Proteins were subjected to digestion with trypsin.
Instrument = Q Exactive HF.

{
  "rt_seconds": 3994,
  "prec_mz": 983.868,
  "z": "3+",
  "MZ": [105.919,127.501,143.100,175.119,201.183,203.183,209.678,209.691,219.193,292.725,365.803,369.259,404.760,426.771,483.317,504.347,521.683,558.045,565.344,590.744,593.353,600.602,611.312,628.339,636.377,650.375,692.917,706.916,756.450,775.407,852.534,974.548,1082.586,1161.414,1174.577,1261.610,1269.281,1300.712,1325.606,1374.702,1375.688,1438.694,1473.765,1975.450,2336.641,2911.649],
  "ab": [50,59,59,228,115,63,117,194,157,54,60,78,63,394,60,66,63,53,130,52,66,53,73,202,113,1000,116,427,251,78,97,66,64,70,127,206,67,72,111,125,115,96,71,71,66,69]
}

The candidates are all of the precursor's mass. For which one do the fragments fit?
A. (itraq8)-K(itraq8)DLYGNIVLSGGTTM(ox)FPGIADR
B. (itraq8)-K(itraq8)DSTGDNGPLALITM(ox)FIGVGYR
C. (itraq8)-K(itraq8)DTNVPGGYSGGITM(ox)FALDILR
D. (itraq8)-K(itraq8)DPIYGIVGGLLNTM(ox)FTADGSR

A. Compare the matched b and y ions: 13 for A, 4 for B, 4 for C and 4 for D.

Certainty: 99%
Matched peaks: y1 at 175.119, y6 at 628.339, y7 at 775.407, y13 at 1325.606, y14 at 1438.694, b1++ at 369.259, b2 at 852.534, b2++ at 426.771, b3++ at 483.317, b5++ at 593.353, b6++ at 650.375, b7++ at 706.916, b8++ at 756.450, y6-NH3 at 611.312, y12-CH4SO at 1174.577, y13-CH4SO at 1261.610, y15-CH4SO at 1473.765